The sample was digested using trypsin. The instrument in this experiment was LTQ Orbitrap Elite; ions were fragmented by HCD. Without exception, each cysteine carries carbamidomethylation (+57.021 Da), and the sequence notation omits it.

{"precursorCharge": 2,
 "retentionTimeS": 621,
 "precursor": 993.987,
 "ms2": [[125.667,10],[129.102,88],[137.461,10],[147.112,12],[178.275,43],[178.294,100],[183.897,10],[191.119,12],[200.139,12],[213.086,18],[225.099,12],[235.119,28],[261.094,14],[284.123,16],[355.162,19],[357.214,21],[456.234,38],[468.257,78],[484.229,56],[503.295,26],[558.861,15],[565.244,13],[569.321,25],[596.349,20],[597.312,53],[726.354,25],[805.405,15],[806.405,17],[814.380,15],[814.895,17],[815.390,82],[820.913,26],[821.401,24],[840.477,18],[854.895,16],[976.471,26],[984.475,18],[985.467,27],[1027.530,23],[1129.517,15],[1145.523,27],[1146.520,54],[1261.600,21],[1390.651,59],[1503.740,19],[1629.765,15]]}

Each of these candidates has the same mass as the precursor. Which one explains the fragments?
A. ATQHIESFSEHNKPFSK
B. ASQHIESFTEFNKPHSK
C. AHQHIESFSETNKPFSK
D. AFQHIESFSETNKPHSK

Candidate D, AFQHIESFSETNKPHSK.

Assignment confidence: 0.99
Fragment ions: y1-18 (129.102) | y4 (468.257) | y12 (1390.651) | b4 (484.229) | b5 (597.312) | a4 (456.234) | precursor-17(2+) (985.467) | y14(2+) (820.913) | b6 (726.354) | a5 (569.321) | y9 (1027.530) | y11 (1261.600) | y5 (596.349) | y13 (1503.740) | a2 (191.119) | y1 (147.112)